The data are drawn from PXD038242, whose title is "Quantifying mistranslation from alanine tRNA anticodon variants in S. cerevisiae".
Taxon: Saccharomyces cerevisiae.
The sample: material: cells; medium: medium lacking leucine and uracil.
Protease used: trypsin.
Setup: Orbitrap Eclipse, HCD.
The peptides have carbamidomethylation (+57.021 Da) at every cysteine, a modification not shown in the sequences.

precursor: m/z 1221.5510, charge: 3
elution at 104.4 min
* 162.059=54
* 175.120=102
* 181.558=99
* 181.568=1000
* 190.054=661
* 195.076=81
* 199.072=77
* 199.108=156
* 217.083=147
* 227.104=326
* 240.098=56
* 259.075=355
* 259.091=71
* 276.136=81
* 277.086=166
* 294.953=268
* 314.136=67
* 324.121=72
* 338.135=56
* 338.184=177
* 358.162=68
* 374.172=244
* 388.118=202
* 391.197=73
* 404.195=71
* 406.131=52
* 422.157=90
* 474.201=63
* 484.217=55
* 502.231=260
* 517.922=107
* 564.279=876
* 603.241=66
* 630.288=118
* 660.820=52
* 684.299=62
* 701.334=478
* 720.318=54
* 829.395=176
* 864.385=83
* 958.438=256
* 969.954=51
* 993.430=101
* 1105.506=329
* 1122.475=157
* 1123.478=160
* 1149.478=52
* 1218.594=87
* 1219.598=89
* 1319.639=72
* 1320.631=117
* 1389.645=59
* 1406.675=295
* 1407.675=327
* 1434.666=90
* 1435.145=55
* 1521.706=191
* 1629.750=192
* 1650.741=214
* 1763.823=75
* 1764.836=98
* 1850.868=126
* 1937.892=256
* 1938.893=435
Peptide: [Acetyl]-M[Oxidation]SEPEFQQAYEEVVSSLEDSTLFEQHPEYR
Confidence in the match: firm, 99%
Modified residues: acetylation on the N-terminus and oxidation on M1
Chemical formula: C160H232N38O59S
Calculated monoisotopic mass: 3661.6043 Da
Bond coverage: 18 of 29
Species: Saccharomyces cerevisiae
Observed mass: 3661.631 Da
Order taken from the database: P4-V14, P27-E28
Annotated peaks:
y4 564.279
b1 190.054
y5 701.334
y16 isotope 1938.893
b2-H2O 259.075
y8 1105.506
y11 isotope 1407.675
internal EP 227.104
y11 1406.675
internal PEFQ 502.231
y7 958.438
y16 1937.892
internal PEF 374.172
y13 1650.741
b3-H2O 388.118
y12 1521.706
y2 338.184
y6 829.395
b2 277.086
internal EP-CO 199.108
internal SE 217.083
y15 1850.868
internal PEFQQ 630.288
y10 isotope 1320.631
y1 175.120
y14 isotope 1764.836
internal YEE 422.157
y9 isotope 1219.598
y9 1218.594
internal FQ 276.136
internal SE-H2O 199.072
y14 1763.823
y10 1319.639
internal FQQ 404.195
internal EE 259.091
internal EEV 358.162
internal SEP 314.136
y11-NH3 1389.645
a1 162.059
b3 406.131